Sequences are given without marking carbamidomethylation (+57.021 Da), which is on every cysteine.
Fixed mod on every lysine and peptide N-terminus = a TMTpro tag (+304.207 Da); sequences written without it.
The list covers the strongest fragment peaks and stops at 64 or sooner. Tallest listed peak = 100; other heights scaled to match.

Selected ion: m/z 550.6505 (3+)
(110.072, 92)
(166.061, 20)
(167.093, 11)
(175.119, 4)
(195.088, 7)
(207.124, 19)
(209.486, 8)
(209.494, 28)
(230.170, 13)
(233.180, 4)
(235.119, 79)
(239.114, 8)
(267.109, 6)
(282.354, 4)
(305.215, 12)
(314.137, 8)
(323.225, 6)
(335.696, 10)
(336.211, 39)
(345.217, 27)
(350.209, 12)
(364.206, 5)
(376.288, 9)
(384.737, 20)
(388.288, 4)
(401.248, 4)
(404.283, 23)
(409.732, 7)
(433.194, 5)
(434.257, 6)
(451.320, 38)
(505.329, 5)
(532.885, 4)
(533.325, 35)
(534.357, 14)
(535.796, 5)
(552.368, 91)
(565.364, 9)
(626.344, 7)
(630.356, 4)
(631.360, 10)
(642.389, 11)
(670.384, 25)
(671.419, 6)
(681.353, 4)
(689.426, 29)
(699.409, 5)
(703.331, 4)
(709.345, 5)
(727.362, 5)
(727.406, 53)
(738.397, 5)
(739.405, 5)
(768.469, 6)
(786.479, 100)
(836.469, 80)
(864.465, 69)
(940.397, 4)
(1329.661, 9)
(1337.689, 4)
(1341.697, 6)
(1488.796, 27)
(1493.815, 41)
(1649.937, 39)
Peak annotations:
  451.32 y1 +K
  552.37 y2 +T
  689.43 y3 +H
  345.22 y3++
  786.48 y4 +P
  404.28 b1 +V
  533.33 b2 +E
  670.38 b3 +H
  335.70 b3++
  727.41 b4 +G
  364.21 b4++
  864.47 b5 +H
  534.36 y2-H2O
  671.42 y3-H2O
  336.21 y3-H2O++
  768.47 y4-H2O
  384.74 y4-H2O++
  376.29 a1
  505.33 a2
  642.39 a3
  699.41 a4
  836.47 a5
  1649.94 parent
  167.09 internal HG-CO
  195.09 internal HG
  207.12 internal HP-CO
  235.12 internal HP
  239.11 internal HT
  267.11 internal EH
  110.07 imm H
  305.22 intact tag
Candidates, best first:
#1 VEHGHPHTK (99%)
Chemical formula: C61[13C]14H118N18[15N]4O19
Intensity explained: 77%
Bonds covered: 8 of 8
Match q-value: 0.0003
Residues the ladder does not order: none

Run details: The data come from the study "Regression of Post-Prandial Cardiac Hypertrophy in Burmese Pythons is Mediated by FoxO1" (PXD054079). The specimen is from Python bivittatus. Sample conditions: material: heart ventricle tissue; mixed: pooled feeding timepoints (TMT multiplex). The digestion used trypsin. The peptides were measured on Q Exactive HF-X. Charge deconvolution was applied to those fragments whose charge was readable.